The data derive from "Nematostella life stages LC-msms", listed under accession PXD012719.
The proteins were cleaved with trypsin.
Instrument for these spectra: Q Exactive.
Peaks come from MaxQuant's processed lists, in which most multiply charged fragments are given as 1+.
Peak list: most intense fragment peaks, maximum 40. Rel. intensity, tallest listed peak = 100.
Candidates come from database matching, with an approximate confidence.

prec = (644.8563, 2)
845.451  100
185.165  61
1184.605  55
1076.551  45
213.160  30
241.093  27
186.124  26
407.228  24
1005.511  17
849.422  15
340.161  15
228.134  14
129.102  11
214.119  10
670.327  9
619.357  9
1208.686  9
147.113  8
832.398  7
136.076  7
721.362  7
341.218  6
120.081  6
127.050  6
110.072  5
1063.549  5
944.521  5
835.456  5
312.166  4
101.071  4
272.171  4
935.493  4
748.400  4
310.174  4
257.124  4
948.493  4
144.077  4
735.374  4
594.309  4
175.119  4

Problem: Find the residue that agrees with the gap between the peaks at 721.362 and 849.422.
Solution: Between the peaks lies a gap of 128.060, matching glutamine (Q), for which the residue mass is 128.059.

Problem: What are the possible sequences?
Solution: LVAGVQQWPYK [near certain, 99%]

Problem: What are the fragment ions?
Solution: Q immonium = 101.071, y1-H2O = 129.102, Y immonium = 136.076, y1 = 147.113, a2 = 185.165, b2 = 213.160, internal VAG = 228.134, y2 = 310.174, b4 = 341.218, y3 = 407.228, y5 = 721.362, y6-NH3 = 832.398, y6 = 849.422, y7 = 948.493, y8 = 1005.511, y9 = 1076.551